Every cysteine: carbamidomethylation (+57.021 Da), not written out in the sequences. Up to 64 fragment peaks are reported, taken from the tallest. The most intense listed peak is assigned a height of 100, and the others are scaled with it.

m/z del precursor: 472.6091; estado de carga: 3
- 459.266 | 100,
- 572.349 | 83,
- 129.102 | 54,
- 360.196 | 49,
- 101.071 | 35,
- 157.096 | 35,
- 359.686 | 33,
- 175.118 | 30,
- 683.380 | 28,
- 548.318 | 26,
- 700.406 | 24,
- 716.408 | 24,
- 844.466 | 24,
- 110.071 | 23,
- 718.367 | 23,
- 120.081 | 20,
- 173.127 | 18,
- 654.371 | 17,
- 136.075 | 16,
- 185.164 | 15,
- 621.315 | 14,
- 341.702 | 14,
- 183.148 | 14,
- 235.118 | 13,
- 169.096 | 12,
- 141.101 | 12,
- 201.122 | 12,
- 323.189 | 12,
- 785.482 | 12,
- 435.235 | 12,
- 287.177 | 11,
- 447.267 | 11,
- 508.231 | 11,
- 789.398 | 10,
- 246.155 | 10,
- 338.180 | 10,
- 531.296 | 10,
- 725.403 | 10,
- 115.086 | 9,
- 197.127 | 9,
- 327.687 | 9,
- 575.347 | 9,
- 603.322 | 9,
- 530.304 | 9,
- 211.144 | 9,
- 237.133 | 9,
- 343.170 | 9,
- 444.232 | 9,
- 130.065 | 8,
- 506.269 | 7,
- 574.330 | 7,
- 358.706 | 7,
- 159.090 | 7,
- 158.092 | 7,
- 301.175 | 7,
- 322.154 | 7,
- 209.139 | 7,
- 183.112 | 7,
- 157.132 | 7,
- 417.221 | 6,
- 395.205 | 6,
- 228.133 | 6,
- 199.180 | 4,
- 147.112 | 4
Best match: LPHVTPAQIVNAR [99%]
Modifications: none | Formula: C63H106N20O17 | Theoretical neutral mass: 1414.8045 Da | Matched intensity: 61% | Bond coverage: 10 of 12 | Source protein: Radial spoke head protein 6 homolog A (RSPH6A, Q9H0K4) | Position in protein: 441-453 | Neutral mass: 1414.805 Da
Peak identities: 101.071 [immonium Q], 110.071 [immonium H], 141.101 [internal-PA-CO], 158.092 [y1-NH3+], 169.096 [internal-PA], 173.127 [internal-VT-CO], 175.118 [y1+], 183.112 [internal-VT-H2O], 183.148 [a2+], 201.122 [internal-VT], 209.139 [internal-HV-CO], 211.144 [b2+], 235.118 [internal-PH], 237.133 [internal-HV], 246.155 [y2+], 323.189 [b6++], 338.180 [internal-HVT], 343.170 [y3-NH3+], 358.706 [b7++], 360.196 [y3+], 435.235 [internal-PHVT], 447.267 [b4+], 459.266 [y4+], 530.304 [b5-H2O+], 548.318 [b5+], 572.349 [y5+], 603.322 [internal-PHVTPA], 683.380 [y6-NH3+], 700.406 [y6+], 716.408 [b7+], 844.466 [b8+]

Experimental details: The specimen is from Homo sapiens. Proteins were subjected to digestion with trypsin. These are HCD spectra.